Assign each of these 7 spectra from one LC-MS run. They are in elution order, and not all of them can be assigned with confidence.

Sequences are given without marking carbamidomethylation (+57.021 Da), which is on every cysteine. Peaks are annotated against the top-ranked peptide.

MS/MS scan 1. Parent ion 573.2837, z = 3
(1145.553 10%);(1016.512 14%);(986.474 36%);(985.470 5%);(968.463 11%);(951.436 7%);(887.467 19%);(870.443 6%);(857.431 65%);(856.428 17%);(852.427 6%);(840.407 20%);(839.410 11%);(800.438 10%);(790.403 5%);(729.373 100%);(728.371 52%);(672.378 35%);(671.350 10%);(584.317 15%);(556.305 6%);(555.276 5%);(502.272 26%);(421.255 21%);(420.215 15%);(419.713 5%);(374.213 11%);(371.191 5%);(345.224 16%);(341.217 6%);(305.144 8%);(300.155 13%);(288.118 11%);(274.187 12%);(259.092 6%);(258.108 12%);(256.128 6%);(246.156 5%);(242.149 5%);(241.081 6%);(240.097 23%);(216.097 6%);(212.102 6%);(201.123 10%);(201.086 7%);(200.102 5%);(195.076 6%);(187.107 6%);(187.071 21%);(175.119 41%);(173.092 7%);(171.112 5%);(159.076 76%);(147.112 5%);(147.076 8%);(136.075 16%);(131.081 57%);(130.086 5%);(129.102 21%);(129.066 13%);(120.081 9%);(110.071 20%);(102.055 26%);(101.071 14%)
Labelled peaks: Imm-Q = 101.071, Imm-E = 102.055, a2 = 159.076, y1 = 175.119, b2 = 187.071, y2 = 246.156, b3 = 300.155, y3 = 374.213, y4 = 502.272, b6-18 = 555.276, y6 = 672.378, y7 = 800.438, y8-17 = 870.443, y8 = 887.467, y9 = 1016.512
Likeliest peptide: DALSSVQ[Deamidated]ESQVAQQAR
Confidence: 0.98
Protein match: Apolipoprotein C-III (APOC3, P02656)

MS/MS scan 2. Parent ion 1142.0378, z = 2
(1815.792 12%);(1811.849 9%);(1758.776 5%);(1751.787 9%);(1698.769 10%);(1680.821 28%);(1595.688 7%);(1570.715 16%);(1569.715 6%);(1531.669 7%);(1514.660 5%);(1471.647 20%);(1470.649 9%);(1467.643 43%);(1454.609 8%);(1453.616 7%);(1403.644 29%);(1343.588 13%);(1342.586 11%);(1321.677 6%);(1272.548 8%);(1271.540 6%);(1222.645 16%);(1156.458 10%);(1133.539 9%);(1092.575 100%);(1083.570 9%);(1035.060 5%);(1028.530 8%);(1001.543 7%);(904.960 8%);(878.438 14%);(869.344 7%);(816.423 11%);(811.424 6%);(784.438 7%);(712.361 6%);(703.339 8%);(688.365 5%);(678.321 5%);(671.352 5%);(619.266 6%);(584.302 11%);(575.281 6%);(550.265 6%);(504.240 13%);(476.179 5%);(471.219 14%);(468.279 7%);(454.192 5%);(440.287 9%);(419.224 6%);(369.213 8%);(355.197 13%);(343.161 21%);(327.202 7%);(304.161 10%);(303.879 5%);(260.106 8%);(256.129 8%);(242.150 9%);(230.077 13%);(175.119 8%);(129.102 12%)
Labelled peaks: y1 = 175.119, y2 = 304.161, b4 = 369.213, a5 = 440.287, b5 = 468.279, b7 = 688.365, b8 = 816.423, y7 = 869.344, y10 = 1156.458, y13-64 = 1403.644, y13 = 1467.643, y14 = 1595.688, y16-64 = 1751.787, y15 = 1758.776, y16 = 1815.792
Likeliest peptide: IPSAVGYQPTLATDM[Oxidation]GTMQ[Deamidated]ER
Confidence: 0.50
Alternative assignments: IPSAVGYQPTLATDMGTM[Oxidation]Q[Deamidated]ER 0.35; something else 0.15
The site of the modification is ambiguous.
Protein match: ATP synthase F(1) complex subunit beta, mitochondrial (ATP5F1B, P06576)

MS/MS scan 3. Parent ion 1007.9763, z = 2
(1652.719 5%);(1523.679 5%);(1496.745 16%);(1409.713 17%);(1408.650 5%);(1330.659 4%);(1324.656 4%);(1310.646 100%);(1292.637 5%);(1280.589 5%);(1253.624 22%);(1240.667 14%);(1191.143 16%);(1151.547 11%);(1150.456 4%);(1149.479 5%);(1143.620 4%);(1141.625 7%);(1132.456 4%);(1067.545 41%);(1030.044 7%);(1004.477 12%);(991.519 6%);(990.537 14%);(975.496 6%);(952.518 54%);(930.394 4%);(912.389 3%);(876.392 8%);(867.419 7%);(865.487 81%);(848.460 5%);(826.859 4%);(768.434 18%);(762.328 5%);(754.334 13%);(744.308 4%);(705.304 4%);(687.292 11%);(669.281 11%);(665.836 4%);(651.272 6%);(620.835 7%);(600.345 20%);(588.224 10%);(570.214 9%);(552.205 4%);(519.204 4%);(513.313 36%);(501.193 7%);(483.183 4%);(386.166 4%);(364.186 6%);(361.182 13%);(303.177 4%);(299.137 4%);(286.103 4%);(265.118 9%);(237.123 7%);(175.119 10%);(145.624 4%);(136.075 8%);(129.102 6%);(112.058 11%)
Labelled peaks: y1 = 175.119, b3-18 = 286.103, y2 = 303.177, b6-18 = 501.193, y4 = 513.313, b6 = 519.204, b7-18 = 588.224, y5 = 600.345, b8-18 = 687.292, b8 = 705.304, b9-18 = 744.308, b9 = 762.328, y7 = 768.434, y8-17 = 848.460, y8 = 865.487, b10-18 = 930.394, y9 = 952.518, y10 = 1067.545, b12-18 = 1132.456, b12 = 1150.456, y11 = 1253.624, y12-18 = 1292.637, y12 = 1310.646, y13 = 1409.713, y14 = 1496.745
Likeliest peptide: N[Deamidated]STGGTSVGWDSPPASPLQR
Confidence: 0.98
Protein match: Alpha-1-syntrophin (SNTA1, Q13424)

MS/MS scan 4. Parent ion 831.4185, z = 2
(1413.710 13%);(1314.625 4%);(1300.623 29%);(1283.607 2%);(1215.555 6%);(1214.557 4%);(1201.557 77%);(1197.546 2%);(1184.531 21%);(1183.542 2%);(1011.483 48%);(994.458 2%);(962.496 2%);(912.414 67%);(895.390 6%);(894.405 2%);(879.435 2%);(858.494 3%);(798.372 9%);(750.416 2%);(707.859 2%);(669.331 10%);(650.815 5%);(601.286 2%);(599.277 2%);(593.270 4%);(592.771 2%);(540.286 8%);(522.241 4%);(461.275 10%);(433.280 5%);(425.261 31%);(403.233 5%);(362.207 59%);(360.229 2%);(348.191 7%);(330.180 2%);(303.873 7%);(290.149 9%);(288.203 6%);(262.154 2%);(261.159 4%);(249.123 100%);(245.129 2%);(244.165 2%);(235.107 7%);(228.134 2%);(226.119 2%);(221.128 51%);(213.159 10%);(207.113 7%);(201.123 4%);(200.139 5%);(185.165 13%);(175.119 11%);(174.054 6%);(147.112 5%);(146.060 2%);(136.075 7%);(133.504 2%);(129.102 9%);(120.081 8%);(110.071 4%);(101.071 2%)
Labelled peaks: Imm-H = 110.071, Imm-F = 120.081, y1 = 175.119, internal LV-28 = 185.165, internal LV = 213.159, a2 = 221.128, b2 = 249.123, internal FL = 261.159, internal VW[Trp->Kynurenin]-28 = 262.154, y2 = 288.203, internal VW[Trp->Kynurenin] = 290.149, internal FLV = 360.229, b3 = 362.207, internal LVW[Trp->Kynurenin] = 403.233, y3 = 425.261, a4 = 433.280, b4 = 461.275, y4 = 540.286, y9-17^2 = 592.771, y9^2 = 601.286, y10^2 = 650.815, y5 = 669.331, b6 = 750.416, y6 = 798.372, y7-18 = 894.405, y7-17 = 895.390, y7 = 912.414, y8-17 = 994.458, y8 = 1011.483, y9-18 = 1183.542, y9-17 = 1184.531, y9 = 1201.557, y10-17 = 1283.607, y10 = 1300.623, y11 = 1413.710
Likeliest peptide: TFLVW[Trp->Kynurenin]VNEEDHLR
Confidence: 0.90
Protein match: Creatine kinase B-type (CKB, P12277)

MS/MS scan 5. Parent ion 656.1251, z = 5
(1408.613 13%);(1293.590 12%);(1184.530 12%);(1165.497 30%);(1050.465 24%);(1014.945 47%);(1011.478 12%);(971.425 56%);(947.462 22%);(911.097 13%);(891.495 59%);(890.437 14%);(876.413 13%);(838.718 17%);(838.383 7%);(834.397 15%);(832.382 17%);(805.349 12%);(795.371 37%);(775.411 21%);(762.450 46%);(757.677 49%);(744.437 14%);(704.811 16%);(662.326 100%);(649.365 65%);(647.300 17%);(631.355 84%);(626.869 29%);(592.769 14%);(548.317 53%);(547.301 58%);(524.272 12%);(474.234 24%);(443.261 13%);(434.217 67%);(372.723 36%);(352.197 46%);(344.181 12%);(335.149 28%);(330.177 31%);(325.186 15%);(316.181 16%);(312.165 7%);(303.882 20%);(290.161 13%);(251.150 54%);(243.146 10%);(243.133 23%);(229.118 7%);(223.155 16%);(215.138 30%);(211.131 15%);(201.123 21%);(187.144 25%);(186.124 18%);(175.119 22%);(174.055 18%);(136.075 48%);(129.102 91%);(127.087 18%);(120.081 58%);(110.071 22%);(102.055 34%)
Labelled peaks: Imm-E = 102.055, Imm-H = 110.071, Imm-Y = 136.075, y1 = 175.119, internal GK = 186.124, internal LT-28 = 187.144, internal VT = 201.123, internal LT = 215.138, a2 = 223.155, internal ID = 229.118, internal LE = 243.133, internal GGK = 243.146, b2 = 251.150, b6-18^2 = 316.181, b6^2 = 325.186, internal GGKS = 330.177, y2 = 335.149, internal TLE = 344.181, b3 = 352.197, b7-18^2 = 372.723, y3 = 434.217, y4 = 547.301, b5 = 548.317, b6-18 = 631.355, y10^2 = 647.300, b6 = 649.365, y5 = 662.326, y11^2 = 704.811, b7-18 = 744.437, y19^3 = 757.677, b7 = 762.450, y6 = 775.411, y20^3 = 795.371, y21^3 = 838.383, y21^3+i = 838.718, y7 = 890.437, b8 = 891.495, y15^2 = 971.425, y16^2 = 1014.945, y8 = 1050.465, y9 = 1165.497, y10 = 1293.590, y11 = 1408.613
Likeliest peptide: HLTPVTLELGGKSPCYIDKDCDLDIVCR at M+2
Confidence: 0.99
Protein match: Aldehyde dehydrogenase family 3 member A2 (ALDH3A2, P51648)

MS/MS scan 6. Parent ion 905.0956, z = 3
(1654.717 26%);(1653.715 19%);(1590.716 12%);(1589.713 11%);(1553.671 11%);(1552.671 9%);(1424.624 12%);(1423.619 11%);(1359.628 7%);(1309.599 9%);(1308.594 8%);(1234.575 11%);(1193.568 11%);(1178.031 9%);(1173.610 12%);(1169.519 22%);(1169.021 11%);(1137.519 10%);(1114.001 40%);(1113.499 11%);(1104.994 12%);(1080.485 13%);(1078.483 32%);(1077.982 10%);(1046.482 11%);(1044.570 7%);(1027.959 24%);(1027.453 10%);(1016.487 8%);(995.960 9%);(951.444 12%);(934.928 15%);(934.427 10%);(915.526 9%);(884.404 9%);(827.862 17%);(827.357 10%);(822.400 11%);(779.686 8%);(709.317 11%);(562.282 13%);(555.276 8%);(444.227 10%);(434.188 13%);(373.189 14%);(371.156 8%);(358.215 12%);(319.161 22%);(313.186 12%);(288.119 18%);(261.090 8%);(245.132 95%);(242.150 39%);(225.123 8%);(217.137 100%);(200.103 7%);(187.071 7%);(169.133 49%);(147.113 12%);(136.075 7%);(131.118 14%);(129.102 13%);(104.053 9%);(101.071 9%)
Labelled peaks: Imm-Q = 101.071, Imm-M = 104.053, y1-18 = 129.102, y1 = 147.113, internal GE = 187.071, internal QA = 200.103, a2 = 217.137, internal LQ = 242.150, b2 = 245.132, internal TGE = 288.119, internal LQA = 313.186, y3 = 319.161, b3 = 358.215, internal MLQ = 373.189, y4 = 434.188, internal MLQA = 444.227, y5 = 562.282, y6 = 709.317, y7 = 822.400, y14^2 = 827.357, y14^2+i = 827.862, y16^2 = 934.427, y16^2+i = 934.928, y8 = 951.444, y9-64 = 1016.487, y18^2 = 1027.453, y18^2+i = 1027.959, y19^2 = 1077.982, y19^2+i = 1078.483, y9 = 1080.485, y20-17^2 = 1104.994, y20^2 = 1113.499, y20^2+i = 1114.001, y21-17^2 = 1169.021, y21-17^2+i = 1169.519, y10 = 1193.568, y11 = 1308.594, y11+i = 1309.599, y12-64 = 1359.628, y12 = 1423.619, y12+i = 1424.624, y13 = 1552.671, y13+i = 1553.671, y14-64 = 1589.713, y14-64+i = 1590.716, y14 = 1653.715, y14+i = 1654.717
Likeliest peptide: IMLQATGETITEDDIEELM[Oxidation]KDGDK at M+2
Confidence: 0.98
Protein match: Troponin C, slow skeletal and cardiac muscles (TNNC1, P63316)

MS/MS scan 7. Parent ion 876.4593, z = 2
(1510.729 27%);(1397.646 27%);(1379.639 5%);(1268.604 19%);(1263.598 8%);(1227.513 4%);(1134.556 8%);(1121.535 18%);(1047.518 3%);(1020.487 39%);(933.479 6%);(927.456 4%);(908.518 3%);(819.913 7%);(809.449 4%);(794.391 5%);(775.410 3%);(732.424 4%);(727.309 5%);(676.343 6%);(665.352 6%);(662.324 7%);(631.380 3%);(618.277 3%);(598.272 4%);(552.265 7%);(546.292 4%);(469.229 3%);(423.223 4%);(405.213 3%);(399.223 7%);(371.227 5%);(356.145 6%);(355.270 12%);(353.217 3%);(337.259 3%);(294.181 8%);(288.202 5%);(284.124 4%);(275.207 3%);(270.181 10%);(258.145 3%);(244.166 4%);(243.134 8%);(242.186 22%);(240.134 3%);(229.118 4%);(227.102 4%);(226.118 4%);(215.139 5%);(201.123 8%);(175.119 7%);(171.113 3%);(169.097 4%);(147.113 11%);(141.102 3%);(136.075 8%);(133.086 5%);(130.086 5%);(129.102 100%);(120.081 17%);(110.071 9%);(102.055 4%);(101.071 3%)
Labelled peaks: Imm-E = 102.055, Imm-F = 120.081, y1-18 = 129.102, y1-17 = 130.086, y1 = 147.113, internal IE-28 = 215.139, internal PE = 227.102, b2 = 242.186, internal IE = 243.134, y2 = 294.181, b3-18 = 337.259, internal KIE-18 = 353.217, b3 = 355.270, internal PEQ[Deamidated] = 356.145, internal KIE = 371.227, y3-18 = 405.213, y3 = 423.223, internal PEQ[Deamidated]I = 469.229, y4 = 552.265, internal PEQ[Deamidated]IE = 598.272, b5 = 631.380, y5 = 665.352, internal PEQ[Deamidated]IEE = 727.309, b6 = 732.424, y6 = 794.391, y13^2 = 819.913, y8 = 1020.487, y9 = 1121.535, y10 = 1268.604, y11-18 = 1379.639, y11 = 1397.646, y12 = 1510.729
Likeliest peptide: IKIEFTPEQ[Deamidated]IEEFK
Confidence: 0.99
Protein match: Myosin light chain 3 (MYL3, P08590)

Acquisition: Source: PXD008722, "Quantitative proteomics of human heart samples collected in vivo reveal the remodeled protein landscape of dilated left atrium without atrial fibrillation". Species: Homo sapiens. Recorded for this sample: material: right atrium biopsy; clinical group: mitral valve regurgitation; fraction: 9. Protease used: trypsin. Acquired on Q Exactive with HCD.